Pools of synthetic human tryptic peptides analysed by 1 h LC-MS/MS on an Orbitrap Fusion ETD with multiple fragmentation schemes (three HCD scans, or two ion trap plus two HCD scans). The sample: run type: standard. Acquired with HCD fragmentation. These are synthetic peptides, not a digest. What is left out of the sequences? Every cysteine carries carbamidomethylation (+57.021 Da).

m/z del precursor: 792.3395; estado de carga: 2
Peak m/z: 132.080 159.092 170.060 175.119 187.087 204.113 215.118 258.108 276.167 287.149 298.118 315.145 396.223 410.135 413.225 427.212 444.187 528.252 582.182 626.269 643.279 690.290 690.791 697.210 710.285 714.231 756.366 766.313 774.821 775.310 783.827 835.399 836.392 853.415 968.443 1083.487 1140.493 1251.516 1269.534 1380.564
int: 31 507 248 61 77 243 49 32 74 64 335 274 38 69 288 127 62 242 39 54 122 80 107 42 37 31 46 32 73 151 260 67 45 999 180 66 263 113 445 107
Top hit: WQEGDDPLDDHTR [0.99]
Explained intensity: 81%
Bond coverage: 10 of 12
Residues the ladder does not order: W1-Q2, G4-D5
Assignments:
853.415,y(7)
159.092,immonium W
1269.534,y(11)
298.118,b(2)-NH3
413.225,y(3)
315.145,b(2)
1140.493,y(10)
783.827,p-NH3 2+
528.252,y(4)
968.443,y(8)
427.212,y(7) 2+
643.279,y(5)
1251.516,y(11)-H2O
1380.564,y(12)-NH3
690.791,y(12)-NH3 2+
690.290,y(12)-H2O 2+
276.167,y(2)
835.399,y(7)-H2O
287.149,a(2)
444.187,b(3)
175.119,y(1)
626.269,y(11)-H2O 2+
756.366,y(6)
836.392,y(7)-NH3
258.108,internal QE
714.231,b(6)-NH3